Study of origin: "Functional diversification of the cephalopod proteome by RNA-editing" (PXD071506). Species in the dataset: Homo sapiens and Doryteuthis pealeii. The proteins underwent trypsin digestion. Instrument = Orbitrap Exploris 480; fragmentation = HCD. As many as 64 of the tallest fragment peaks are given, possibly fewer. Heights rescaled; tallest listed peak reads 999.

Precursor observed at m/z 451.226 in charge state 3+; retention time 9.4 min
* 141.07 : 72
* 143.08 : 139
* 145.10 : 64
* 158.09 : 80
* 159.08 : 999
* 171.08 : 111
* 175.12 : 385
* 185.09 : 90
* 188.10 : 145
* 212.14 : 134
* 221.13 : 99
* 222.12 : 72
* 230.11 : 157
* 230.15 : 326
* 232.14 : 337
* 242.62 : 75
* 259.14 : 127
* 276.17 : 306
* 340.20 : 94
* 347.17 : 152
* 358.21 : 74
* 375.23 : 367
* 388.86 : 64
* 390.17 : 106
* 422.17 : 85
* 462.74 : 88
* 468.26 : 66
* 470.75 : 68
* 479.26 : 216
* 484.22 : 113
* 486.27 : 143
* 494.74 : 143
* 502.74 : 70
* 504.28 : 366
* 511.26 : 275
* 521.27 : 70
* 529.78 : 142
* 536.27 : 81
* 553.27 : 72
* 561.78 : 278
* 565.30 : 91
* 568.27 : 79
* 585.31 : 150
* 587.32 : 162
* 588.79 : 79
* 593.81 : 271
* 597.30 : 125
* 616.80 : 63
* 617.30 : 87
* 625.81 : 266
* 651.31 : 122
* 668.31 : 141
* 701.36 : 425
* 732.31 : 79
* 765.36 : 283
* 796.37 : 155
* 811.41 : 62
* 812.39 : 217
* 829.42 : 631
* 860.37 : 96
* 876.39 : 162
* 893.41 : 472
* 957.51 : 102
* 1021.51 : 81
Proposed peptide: TGATKQNM(ox)EVTR
Chance of being right: 99%
Elemental formula: C53H94N18O21S
Share of listed intensity explained: 72%
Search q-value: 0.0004
Order not shown by the fragments: none
Ions assigned:
175.12 → y1
276.17 → y2
375.23 → y3
504.28 → y4
651.31 → y5
765.36 → y6
893.41 → y7
1021.51 → y8
511.26 → y8^2+
561.78 → y9^2+
597.30 → y10^2+
625.81 → y11^2+
159.08 → b2
230.11 → b3
587.32 → b6
701.36 → b7
158.09 → y1-NH3
259.14 → y2-NH3
358.21 → y3-NH3
486.27 → y4-H2O
829.42 → y7-CH4SO
876.39 → y7-NH3
957.51 → y8-CH4SO
479.26 → y8-CH4SO^2+
502.74 → y8-NH3^2+
529.78 → y9-CH4SO^2+
553.27 → y9-NH3^2+
565.30 → y10-CH4SO^2+
588.79 → y10-NH3^2+
593.81 → y11-CH4SO^2+
616.80 → y11-H2O^2+
617.30 → y11-NH3^2+
141.07 → b2-H2O
221.13 → b5-H2O^2+
212.14 → int. TK-H2O
230.15 → int. TK